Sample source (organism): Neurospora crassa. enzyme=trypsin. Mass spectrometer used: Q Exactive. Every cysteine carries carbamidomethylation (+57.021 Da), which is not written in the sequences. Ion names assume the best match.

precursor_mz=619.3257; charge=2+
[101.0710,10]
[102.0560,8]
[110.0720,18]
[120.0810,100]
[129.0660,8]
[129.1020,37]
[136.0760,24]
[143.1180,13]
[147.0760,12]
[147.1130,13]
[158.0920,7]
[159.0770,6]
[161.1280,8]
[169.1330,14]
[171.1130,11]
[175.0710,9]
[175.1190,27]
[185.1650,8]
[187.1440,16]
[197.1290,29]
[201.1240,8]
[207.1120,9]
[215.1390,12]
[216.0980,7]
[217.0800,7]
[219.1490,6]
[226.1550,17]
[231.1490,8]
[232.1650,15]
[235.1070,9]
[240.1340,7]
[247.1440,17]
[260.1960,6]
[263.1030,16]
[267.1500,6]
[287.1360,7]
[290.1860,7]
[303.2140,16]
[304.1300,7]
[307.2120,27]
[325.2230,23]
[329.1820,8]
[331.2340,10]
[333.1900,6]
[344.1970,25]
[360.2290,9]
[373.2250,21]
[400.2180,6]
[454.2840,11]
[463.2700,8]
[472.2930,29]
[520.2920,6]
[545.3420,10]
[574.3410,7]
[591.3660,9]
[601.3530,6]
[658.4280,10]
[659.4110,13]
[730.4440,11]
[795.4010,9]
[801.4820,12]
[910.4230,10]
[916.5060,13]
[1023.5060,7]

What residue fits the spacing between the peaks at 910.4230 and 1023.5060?
Gap of 113.0830 observed, consistent with residue mass 113.0841 for leucine or isoleucine (L/I).

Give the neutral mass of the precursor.
1236.637 Da, where the mass equals 2 times (m/z − 1.00728).

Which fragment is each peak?
175.1190 -> y1+, 303.2140 -> y2+, 795.4010 -> y6+, 910.4230 -> y7+, 1023.5060 -> y8+, 215.1390 -> b2+, 158.0920 -> y1-NH3+, 197.1290 -> b2-H2O+, 187.1440 -> a2+, 102.0560 -> immonium E, 120.0810 -> immonium F

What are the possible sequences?
LTLDFETN(+0.98)KR, probability 95%

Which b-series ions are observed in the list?
b2.

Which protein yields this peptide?
Small ribosomal subunit protein eS17 (rps-17, P27770), residues 24 to 33.

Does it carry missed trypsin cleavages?
1 missed, following K9.